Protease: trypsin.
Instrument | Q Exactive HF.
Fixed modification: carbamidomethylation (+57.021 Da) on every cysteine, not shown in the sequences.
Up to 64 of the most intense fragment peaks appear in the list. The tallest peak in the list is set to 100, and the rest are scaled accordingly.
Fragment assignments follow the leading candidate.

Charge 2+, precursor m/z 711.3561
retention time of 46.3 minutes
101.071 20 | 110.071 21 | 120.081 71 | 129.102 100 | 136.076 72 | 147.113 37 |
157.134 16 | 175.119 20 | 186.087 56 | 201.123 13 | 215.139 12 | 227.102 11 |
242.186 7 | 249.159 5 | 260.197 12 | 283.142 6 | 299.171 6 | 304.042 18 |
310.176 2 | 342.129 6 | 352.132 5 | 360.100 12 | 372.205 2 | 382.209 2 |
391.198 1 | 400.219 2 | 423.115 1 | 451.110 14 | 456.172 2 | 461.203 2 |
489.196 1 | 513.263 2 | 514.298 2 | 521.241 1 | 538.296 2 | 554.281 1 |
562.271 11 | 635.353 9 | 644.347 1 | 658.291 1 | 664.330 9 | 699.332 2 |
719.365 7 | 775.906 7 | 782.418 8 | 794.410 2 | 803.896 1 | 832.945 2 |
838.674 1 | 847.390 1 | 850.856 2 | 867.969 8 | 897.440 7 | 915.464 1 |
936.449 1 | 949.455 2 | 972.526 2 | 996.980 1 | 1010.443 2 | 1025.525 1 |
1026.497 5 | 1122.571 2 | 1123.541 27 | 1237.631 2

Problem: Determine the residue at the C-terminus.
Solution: Arginine, i.e. R.

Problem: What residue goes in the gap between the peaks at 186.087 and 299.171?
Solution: Here the gap is 113.084, a match for leucine or isoleucine (L/I) with its residue mass of 113.084.

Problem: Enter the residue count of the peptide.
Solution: Peptide length = 12 residues.

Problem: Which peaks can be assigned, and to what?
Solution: 175.12: y1 | 538.30: y4 | 635.35: y5 | 782.42: y6 | 897.44: y7 | 1026.50: y8 | 1123.54: y9 | 562.27: y9(2+) | 186.09: b2 | 299.17: b3 | 201.12: internal TV | 227.10: internal PE | 342.13: internal PED | 489.20: internal PEDF | 101.07: Q immonium | 120.08: F immonium | 136.08: Y immonium

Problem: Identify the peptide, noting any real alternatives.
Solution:
- GQIPEDFPYTVR 0.99

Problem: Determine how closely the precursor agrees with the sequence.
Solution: Compared with the calculated m/z (711.3566), the error amounts to -0.7 ppm.

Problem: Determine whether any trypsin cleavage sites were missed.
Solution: None were missed.

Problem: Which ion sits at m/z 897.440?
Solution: Identity of m/z 897.440: y7 - the last 7 residues (DFPYTVR), charge 1+.